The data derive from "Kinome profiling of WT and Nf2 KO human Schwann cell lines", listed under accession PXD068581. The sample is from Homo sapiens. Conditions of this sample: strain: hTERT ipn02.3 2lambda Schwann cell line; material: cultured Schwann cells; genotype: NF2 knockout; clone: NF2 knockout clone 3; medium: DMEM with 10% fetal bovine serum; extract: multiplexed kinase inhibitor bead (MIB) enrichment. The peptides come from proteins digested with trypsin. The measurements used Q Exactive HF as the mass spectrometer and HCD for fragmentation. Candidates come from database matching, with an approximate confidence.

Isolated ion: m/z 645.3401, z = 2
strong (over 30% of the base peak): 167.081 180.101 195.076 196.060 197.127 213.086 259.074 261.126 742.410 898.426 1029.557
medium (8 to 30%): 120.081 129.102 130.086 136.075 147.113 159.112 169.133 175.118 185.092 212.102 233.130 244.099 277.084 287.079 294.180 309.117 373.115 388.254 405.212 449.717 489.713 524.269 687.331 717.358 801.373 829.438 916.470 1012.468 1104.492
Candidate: LM[Oxidation]LSSPEQIQK
Assignment confidence: secure
Alternative assignments: nothing close
Formula: C55H96N14O19S; Theoretical neutral mass: 1288.6697 Da; Precursor error: -3.1 ppm; Matched intensity: 31%; Protein: Exportin-2 (CSE1L, P55060); Location: 99-109; Peptide ends: one end was not made by the enzyme; Order not fixed by the main ion series: L1-M2, P6-Q8, I9-Q10
Annotated peaks: y1 (147.11) | y3 (388.25) | y6 (742.41) | y7 (829.44) | y8 (916.47) | y9 (1029.56) | b2 (261.13) | y1-H2O (129.10) | y1-NH3 (130.09) | b2-CH4SO (197.13) | a2 (233.13)